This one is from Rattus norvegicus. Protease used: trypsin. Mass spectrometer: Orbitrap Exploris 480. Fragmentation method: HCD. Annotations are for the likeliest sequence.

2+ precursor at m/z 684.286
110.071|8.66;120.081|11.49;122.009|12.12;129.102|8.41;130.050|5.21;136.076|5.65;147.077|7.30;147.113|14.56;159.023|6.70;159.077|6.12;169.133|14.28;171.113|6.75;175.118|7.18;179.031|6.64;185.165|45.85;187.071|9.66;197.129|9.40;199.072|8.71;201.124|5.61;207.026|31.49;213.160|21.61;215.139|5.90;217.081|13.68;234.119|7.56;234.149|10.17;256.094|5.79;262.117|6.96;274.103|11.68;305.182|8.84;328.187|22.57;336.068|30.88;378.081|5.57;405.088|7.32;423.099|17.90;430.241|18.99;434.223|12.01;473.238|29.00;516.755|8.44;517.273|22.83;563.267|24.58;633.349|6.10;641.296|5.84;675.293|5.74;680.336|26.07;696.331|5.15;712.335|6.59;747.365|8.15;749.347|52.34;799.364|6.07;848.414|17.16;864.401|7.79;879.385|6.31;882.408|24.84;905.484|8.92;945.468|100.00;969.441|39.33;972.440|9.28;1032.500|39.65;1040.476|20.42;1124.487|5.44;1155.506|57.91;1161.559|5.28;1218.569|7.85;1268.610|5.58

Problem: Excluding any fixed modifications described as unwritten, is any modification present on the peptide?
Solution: Yes, the peptide carries methylthio (MMTS) blocking on C1.

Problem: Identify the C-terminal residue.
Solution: K = lysine.

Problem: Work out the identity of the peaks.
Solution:
147.113: y1 +K
305.182: y3 +AS
434.223: y4 +E
563.267: y5 +E
749.347: y6 +W
848.414: y7 +V
945.468: y8 +P
473.238: y8^2
1032.500: y9 +S
516.755: y9^2
1218.569: y11 +GE
207.026: b2 +C(+45.99)G
336.068: b3 +E
423.099: b4 +S
129.102: y1-H2O
405.088: b4-H2O
122.009: a1
179.031: a2
159.077: int AS
169.133: int PV-CO
187.071: int GE
197.129: int PV
199.072: int ES-H2O
217.081: int ES
256.094: int GES-H2O
274.103: int GES
641.296: int PVWEE
712.335: int PVWEEA

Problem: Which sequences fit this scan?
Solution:
#1 C(+45.99)GESPVWEEASK [very high]

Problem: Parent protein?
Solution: Regucalcin (Rgn, Q03336), residues 16 to 27.

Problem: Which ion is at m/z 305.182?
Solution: m/z 305.182 represents y3, namely the last 3 residues (ASK), charge 1+.